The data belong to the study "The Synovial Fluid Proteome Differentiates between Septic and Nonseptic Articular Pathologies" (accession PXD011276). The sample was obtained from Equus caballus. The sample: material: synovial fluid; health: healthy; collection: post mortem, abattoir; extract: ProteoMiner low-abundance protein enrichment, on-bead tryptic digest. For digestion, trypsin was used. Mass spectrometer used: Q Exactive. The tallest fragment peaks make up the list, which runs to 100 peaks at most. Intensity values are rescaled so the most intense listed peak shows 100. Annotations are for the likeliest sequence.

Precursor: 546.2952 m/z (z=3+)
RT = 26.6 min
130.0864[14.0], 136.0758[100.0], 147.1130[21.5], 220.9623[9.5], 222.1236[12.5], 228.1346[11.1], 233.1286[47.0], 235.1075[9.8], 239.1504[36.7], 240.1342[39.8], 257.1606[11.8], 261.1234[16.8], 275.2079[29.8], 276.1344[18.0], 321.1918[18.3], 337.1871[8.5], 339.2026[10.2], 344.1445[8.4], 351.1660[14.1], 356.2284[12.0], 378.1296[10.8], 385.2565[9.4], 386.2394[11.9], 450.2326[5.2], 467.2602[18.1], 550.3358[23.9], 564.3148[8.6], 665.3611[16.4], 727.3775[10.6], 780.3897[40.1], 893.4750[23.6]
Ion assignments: 147.1130 y1 | 275.2079 y2 | 550.3358 y4 | 665.3611 y5 | 780.3897 y6 | 893.4750 y7 | 257.1606 b2 | 356.2284 b3 | 130.0864 y1-NH3 | 385.2565 y3-H2O | 386.2394 y3-NH3 | 239.1504 b2-H2O | 240.1342 b2-NH3 | 339.2026 b3-NH3 | 467.2602 b4-NH3 | 564.3148 b5-NH3 | 727.3775 b6-NH3 | 228.1346 internal VQ | 233.1286 internal PY-CO | 261.1234 internal PY | 276.1344 internal FQ | 344.1445 internal LDD | 378.1296 internal DDF | 136.0758 imm. Y
Peptide call: QKVQPYLDDFQKK
How sure: confident
Bond coverage: 8 of 12
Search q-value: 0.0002
Source protein: Apolipoprotein A-I (APOA1, A0A9L0RR06)
Organism: Equus caballus
Neutral mass: 1635.864 Da